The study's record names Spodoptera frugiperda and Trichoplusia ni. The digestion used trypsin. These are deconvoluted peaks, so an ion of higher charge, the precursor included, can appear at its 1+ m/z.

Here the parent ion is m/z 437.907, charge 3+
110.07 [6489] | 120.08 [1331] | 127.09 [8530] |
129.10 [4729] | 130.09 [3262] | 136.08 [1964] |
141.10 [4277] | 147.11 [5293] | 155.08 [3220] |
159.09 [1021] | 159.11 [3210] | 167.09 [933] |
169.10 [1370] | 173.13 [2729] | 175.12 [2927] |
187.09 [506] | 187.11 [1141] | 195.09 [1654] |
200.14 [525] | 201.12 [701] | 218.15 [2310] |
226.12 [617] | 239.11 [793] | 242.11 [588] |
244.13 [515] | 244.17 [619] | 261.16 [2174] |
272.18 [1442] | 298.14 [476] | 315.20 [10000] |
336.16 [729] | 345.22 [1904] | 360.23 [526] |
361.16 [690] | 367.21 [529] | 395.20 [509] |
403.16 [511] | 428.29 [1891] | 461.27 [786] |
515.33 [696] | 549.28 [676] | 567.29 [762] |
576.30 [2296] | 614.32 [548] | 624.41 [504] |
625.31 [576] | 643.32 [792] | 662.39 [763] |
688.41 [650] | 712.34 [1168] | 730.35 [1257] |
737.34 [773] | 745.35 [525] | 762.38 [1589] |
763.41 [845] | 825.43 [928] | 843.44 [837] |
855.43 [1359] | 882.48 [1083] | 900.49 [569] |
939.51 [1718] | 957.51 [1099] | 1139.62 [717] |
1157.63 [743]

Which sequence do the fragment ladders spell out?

A neutral mass of 1310.699 Da follows from the precursor at m/z 437.907 with charge 3+.

The y ladder begins at 19.018 (water plus a proton) and is read from the C-terminus:
y1 147.11: +128.09 = K
y2 218.15: +71.04 = A
y3 315.20: +97.05 = P
y4 428.29: +113.09 = L/I
y6 662.39: +234.10 = maybe A + Y, or F + S, or H + P; order not shown
y8 900.49: +238.10 = maybe H + T; order not shown
y9 957.51: +57.02 = G
y11 1157.63: +200.12 = maybe L/I + S, or T + V; order not shown
Subtract the last y ion from the whole peptide (MH+): 154.08 = maybe G + P; order not shown

b ladder as read from the N-terminus, with a proton (1.007) as the base:
b2 155.08: +154.07 = maybe G + P; order not shown
b3 242.11: +87.03 = S
b 549.28: +307.17 = a gap (residues unknown)

Between the cleavages of b 242.11 and y 957.51, by the precursor mass: 113.09 = L/I
Between the cleavages of b 549.28 and y 900.49, by the precursor mass: 137.06 = H
Between the cleavages of b 549.28 and y 662.39, by the precursor mass: 101.04 = T

What the steps support is <154.07>SLGHT<234.10>LPAK; they leave the rest open. L is written for L/I.

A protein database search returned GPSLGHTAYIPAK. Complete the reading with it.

GP weighs 154.074, for the gap of 154.07.
AY weighs 234.100, for the gap of 234.10.
The whole peptide comes to 1310.698 Da, against 1310.699 measured.

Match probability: 0.99
Fragment annotation: 110.07 [immonium H], 127.09 [a2], 129.10 [y1-H2O], 130.09 [y1-NH3], 136.08 [immonium Y], 141.10 [int PA-CO], 147.11 [y1], 155.08 [b2], 167.09 [int GH-CO], 169.10 [int PA], 195.09 [int GH], 200.14 [y2-H2O], 201.12 [y2-NH3], 218.15 [y2], 239.11 [int HT], 242.11 [b3], 315.20 [y3], 336.16 [int TAY], 395.20 [int SLGH], 428.29 [y4], 549.28 [b6], 662.39 [y6], 882.48 [y8-H2O], 900.49 [y8], 939.51 [y9-H2O], 957.51 [y9], 1139.62 [y11-H2O], 1157.63 [y11]